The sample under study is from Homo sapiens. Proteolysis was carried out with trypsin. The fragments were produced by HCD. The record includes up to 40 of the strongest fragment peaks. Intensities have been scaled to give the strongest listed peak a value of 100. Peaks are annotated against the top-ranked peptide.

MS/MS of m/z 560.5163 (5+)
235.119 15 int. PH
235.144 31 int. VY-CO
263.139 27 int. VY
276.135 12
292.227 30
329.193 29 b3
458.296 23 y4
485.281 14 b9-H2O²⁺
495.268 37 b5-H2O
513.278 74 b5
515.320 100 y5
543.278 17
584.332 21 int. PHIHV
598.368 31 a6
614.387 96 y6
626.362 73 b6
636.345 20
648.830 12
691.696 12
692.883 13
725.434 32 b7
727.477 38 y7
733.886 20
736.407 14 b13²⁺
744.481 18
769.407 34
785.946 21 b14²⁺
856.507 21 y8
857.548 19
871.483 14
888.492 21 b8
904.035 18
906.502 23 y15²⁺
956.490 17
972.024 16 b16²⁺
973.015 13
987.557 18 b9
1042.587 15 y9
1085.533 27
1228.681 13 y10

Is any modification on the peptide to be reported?
No, there is none to report.

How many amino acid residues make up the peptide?
The peptide has 24 residues.

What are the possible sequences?
1. RTAPSIVYVPHIHVWWEIVGPTLK: 99%

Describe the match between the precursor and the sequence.
The m/z calculates to 560.5159, so the error is +0.7 ppm.

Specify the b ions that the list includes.
b3, b5, b6, b7, b8, b9, b13, b14 and b16.